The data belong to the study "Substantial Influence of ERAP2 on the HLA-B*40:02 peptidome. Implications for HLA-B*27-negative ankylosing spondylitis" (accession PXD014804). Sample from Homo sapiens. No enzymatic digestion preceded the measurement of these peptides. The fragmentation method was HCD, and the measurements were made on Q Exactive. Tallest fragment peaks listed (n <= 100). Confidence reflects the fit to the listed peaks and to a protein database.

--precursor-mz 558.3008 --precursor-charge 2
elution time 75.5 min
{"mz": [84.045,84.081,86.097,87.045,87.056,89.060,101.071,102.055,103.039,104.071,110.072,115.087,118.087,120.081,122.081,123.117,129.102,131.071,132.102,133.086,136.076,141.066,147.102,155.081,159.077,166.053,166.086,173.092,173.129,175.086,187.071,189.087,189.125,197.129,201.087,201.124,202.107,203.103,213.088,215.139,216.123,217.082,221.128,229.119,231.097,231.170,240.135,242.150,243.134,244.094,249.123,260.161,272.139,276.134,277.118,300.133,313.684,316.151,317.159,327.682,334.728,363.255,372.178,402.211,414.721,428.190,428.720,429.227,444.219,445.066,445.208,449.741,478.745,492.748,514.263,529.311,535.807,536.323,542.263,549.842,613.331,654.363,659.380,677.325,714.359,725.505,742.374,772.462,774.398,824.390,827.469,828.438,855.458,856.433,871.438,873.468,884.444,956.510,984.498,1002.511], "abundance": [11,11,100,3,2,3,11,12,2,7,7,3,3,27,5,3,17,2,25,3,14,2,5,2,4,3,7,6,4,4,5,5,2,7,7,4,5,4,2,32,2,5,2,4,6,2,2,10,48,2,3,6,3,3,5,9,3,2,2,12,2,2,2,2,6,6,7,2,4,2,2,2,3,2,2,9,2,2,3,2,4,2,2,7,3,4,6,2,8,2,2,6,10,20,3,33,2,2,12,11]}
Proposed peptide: LEVDRLEEL
Probability correct: 0.99
Modifications: none | Intensity explained: 48% | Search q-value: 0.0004 | Source protein: Protein regulator of cytokinesis 1 (PRC1, O43663) | Observed mass: 1114.587 Da | Residues whose order the peaks leave open: D4-R5, L6-E7
Peak annotations: imm L/I (86.097) | b2 (243.134) | y7 (873.468) | a2 (215.139) | y1 (132.102) | y7-NH3 (856.433) | imm E (102.055) | b8 (984.498) | imm E-H2O (84.045) | y8 (1002.511) | b7 (855.458) | y6 (774.398) | y7-NH3++ (428.720) | internal EV (229.119) | b5 (613.331) | internal EV-CO (201.124) | y3-H2O (372.178) | internal DRLE (514.263) | a8 (956.510)